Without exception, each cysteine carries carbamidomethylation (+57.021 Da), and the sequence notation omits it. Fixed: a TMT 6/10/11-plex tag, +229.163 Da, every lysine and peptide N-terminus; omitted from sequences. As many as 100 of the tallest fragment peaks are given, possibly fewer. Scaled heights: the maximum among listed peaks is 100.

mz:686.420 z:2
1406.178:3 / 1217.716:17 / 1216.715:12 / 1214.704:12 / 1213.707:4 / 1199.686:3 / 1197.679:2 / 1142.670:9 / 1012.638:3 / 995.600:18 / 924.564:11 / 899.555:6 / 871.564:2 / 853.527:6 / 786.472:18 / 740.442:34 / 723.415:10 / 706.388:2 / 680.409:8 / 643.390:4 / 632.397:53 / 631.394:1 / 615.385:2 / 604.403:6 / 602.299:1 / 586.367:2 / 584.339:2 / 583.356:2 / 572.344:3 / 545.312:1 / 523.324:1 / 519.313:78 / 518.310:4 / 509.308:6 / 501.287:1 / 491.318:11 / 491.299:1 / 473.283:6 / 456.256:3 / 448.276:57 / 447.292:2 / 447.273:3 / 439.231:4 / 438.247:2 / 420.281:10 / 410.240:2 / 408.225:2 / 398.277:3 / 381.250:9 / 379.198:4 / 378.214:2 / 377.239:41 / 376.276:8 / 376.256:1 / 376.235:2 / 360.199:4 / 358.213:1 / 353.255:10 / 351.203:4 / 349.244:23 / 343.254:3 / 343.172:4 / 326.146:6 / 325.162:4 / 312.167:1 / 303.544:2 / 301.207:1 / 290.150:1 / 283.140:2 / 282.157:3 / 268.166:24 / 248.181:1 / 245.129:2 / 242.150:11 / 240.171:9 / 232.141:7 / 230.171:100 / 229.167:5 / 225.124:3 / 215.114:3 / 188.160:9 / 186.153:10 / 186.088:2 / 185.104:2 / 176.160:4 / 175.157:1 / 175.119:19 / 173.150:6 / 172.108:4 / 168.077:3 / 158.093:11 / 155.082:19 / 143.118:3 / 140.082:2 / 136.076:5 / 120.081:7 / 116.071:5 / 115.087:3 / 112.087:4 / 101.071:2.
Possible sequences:
1. FAALPGILQGR | firm, 99%
PTMs: only the fixed ones
Chemical formula: C61[13C]4H107N16[15N]O15
Monoisotopic mass: 1370.8237 Da
Bond coverage: 10 of 10
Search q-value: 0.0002
Measured neutral mass: 1370.825 Da
Fragment annotation:
101.071,imm(Q)
112.087,imm(R-NH3)
120.081,imm(F)
155.082,int. PG
158.093,y1-NH3
175.119,y1
186.088,int. QG
215.114,y2-NH3
230.171,tag ion
232.141,y2
242.150,int. LQ
268.166,int. LPG
343.172,y3-NH3
349.244,a1
360.199,y3
377.239,b1
381.250,int. LPGI
420.281,a2
448.276,b2
456.256,y4-NH3
473.283,y4
491.318,a3
509.308,int. PGILQ
519.313,b3
586.367,y5
604.403,a4
632.397,b4
643.390,y6
723.415,y7-NH3
740.442,y7
786.472,b6
853.527,y8
871.564,a7
899.555,b7
924.564,y9
995.600,y10
1012.638,b8

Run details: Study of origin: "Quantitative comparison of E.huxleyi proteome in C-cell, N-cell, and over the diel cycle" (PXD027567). Source organism: Emiliania huxleyi. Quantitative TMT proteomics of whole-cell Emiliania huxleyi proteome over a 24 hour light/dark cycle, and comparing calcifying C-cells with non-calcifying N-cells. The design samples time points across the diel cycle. The proteins were cleaved with trypsin. MS2 spectra: HCD, acquired on Q Exactive HF.